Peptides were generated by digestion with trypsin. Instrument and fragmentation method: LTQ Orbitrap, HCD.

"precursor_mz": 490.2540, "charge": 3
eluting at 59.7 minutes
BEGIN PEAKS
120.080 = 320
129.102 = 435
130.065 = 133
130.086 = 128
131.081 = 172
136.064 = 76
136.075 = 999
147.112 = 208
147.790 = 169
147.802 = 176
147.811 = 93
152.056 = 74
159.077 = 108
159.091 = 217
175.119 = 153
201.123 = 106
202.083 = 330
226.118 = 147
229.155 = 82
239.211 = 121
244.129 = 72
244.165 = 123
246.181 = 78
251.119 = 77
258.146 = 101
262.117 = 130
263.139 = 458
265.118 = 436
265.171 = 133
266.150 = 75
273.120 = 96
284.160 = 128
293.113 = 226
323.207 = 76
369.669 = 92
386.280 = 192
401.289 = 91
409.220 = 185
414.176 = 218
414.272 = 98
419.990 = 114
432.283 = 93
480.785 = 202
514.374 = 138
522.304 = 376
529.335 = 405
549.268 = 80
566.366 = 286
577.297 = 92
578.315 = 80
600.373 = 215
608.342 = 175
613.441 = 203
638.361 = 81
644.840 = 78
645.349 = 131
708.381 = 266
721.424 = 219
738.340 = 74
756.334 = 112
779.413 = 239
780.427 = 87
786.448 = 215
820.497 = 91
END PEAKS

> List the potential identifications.
YEFDKWAPSVVK (99%)

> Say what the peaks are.
147.11,y1 +K
246.18,y2 +V
432.28,y4 +SV
529.34,y5 +P
265.17,y5^2+
600.37,y6 +A
786.45,y7 +W
293.11,b2 +YE
129.10,y1-H2O
130.09,y1-NH3
229.16,y2-NH3
414.27,y4-H2O
644.84,y11-NH3^2+
265.12,a2
266.15,int PSV-H2O
284.16,int PSV
120.08,imm F
136.08,imm Y
159.09,imm W

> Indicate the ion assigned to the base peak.
What appears at m/z 136.075 is imm Y, namely the immonium ion of tyrosine.

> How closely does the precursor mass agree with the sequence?
A theoretical m/z of 490.2539 puts the error at +0.2 ppm.

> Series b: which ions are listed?
b2.

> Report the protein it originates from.
SWI/SNF-related matrix-associated actin-dependent regulator of chromatin subfamily A member 2 (SMARCA2, P51531), residues 790 to 801; the same sequence is also encoded elsewhere (other genes: 1).